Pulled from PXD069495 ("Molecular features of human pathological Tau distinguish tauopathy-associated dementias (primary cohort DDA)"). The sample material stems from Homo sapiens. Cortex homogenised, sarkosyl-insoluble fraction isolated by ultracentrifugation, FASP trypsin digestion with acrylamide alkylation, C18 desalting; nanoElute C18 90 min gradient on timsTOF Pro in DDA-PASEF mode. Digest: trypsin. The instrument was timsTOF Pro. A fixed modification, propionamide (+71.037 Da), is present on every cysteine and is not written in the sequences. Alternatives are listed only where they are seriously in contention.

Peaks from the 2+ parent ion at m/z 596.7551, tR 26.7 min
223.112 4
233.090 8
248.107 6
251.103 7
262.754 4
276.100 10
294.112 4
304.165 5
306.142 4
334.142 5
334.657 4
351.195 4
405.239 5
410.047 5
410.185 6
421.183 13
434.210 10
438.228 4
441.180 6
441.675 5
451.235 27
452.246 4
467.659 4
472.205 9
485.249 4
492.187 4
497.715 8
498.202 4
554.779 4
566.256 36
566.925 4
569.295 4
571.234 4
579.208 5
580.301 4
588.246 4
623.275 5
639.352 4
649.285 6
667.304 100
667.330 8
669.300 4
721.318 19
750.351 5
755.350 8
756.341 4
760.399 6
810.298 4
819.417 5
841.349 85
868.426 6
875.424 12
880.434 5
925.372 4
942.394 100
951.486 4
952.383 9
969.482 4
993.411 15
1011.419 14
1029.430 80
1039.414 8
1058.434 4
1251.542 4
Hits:
1. YSTCTDFER [99%]
Modified residues: only the fixed ones
Molecular formula: C50H73N13O19S
Error: +7.5 ppm
Backbone bonds with an ion: 7 of 8
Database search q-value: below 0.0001
Organism: Homo sapiens
Measured neutral mass: 1191.496 Da
Order taken from the database: E8-R9
Fragment annotation: b2-H2O (233.090); int TC-CO (248.107); b2 (251.103); int TC (276.100); y2 (304.165); b3-H2O (334.142); y6²⁺ (421.183); y3 (451.235); y4 (566.256); y5 (667.304); y6 (841.349); y7-NH3 (925.372); y7 (942.394); y8-H2O (1011.419); y8 (1029.430)